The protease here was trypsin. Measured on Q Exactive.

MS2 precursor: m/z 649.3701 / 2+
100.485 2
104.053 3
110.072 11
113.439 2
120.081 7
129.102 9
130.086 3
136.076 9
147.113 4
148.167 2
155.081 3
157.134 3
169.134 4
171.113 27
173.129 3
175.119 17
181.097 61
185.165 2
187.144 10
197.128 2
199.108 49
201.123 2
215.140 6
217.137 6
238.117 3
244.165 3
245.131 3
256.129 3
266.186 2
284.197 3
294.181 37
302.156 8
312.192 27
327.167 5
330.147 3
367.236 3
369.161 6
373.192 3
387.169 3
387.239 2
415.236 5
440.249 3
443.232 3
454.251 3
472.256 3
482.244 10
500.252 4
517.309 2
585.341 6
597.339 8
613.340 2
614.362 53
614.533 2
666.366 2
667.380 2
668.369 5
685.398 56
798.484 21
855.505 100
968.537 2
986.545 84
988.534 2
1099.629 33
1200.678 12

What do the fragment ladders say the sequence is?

Precursor m/z 649.3701, charge 2+, neutral mass 1296.726 Da.

Reading from the C-terminal end, the y series starts at water plus a proton (19.018):
y1 175.119: +156.101 = R
y(n) 517.309: +342.190 = perhaps R + W (order unknown)
y(n) 614.362: +97.053 = P
y(n) 685.398: +71.036 = A
y(n) 798.484: +113.086 = L/I
y(n) 855.505: +57.021 = G
y(n) 986.545: +131.040 = M
y(n) 1099.629: +113.084 = L/I
y(n) 1200.678: +101.049 = T
What remains between the final y ion and the whole peptide (MH+)? 97.05 = P

Reading the b ions from the N-terminus, with a proton (1.007) as the start:
b2 199.108: +198.101 = perhaps P + T (order unknown)
b3 312.192: +113.084 = L/I
b4 443.232: +131.040 = M
b5 500.252: +57.020 = G
b6 613.340: +113.088 = L/I

Putting the steps together: PTLMGLAP[gap 342.190]R. This is not a full sequence. L = Leu or Ile.

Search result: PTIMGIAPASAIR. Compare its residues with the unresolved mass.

- ASAI: calculated 342.190, observed 342.190
Whole peptide: calculated 1296.722 Da, measured 1296.726.

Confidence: near certain
Peaks accounted for:
Imm-M	104.053
a2	171.113
y1	175.119
b2-H2O	181.097
internal TI-CO	187.144
internal TI-H2O	197.128
b2	199.108
internal TI	215.140
internal IM-CO	217.137
internal PAS-H2O	238.117
internal IM	245.131
internal PAS	256.129
a3	284.197
b3-H2O	294.181
internal IMG	302.156
b3	312.192
internal APAS	327.167
internal MGIA	373.192
a4	415.236
internal PASAI	440.249
b4	443.232
a5	472.256
b5-H2O	482.244
b5	500.252
y5	517.309
a6	585.341
y6-NH3	597.339
b6	613.340
y6	614.362
b7-H2O	666.366
y7-NH3	668.369
y7	685.398
y8	798.484
y9	855.505
y10-H2O	968.537
y10	986.545
y11	1099.629
y12	1200.678